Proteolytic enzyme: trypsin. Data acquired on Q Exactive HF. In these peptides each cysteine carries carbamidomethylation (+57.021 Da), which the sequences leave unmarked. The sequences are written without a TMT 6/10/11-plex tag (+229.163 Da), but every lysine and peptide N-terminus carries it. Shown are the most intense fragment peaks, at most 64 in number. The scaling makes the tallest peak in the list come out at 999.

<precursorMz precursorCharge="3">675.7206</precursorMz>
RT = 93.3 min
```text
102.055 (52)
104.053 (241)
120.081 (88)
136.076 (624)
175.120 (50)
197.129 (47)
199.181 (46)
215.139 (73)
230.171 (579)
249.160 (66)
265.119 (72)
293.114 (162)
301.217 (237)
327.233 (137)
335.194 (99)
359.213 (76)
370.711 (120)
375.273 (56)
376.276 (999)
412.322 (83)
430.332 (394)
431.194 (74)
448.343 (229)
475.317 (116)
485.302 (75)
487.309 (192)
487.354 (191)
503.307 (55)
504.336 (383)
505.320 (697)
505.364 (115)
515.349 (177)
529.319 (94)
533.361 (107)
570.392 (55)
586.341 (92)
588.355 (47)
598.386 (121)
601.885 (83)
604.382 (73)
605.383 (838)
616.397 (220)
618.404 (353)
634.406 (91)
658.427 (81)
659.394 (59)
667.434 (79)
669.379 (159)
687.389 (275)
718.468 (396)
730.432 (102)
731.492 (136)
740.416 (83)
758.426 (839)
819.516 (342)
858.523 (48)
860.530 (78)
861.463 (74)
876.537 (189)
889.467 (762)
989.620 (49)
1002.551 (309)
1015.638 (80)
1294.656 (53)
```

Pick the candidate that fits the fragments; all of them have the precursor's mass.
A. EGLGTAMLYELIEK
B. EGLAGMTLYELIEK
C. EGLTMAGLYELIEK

A, which is EGLGTAMLYELIEK.

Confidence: almost certain
Explained peaks: 102.06 [immonium E] | 104.05 [immonium M] | 136.08 [immonium Y] | 230.17 [intact tag] | 265.12 [internal-YE-28] | 293.11 [internal-YE] | 359.21 [b_1] | 376.28 [y_1] | 487.31 [y_2-18] | 505.32 [y_2] | 529.32 [b_3] | 586.34 [b_4] | 618.40 [y_3] | 659.39 [a_5] | 669.38 [b_5-18] | 687.39 [b_5] | 730.43 [a_6] | 731.49 [y_4] | 740.42 [b_6-18] | 758.43 [b_6] | 860.53 [y_5] | 889.47 [b_7] | 1002.55 [b_8] | 1294.66 [b_10]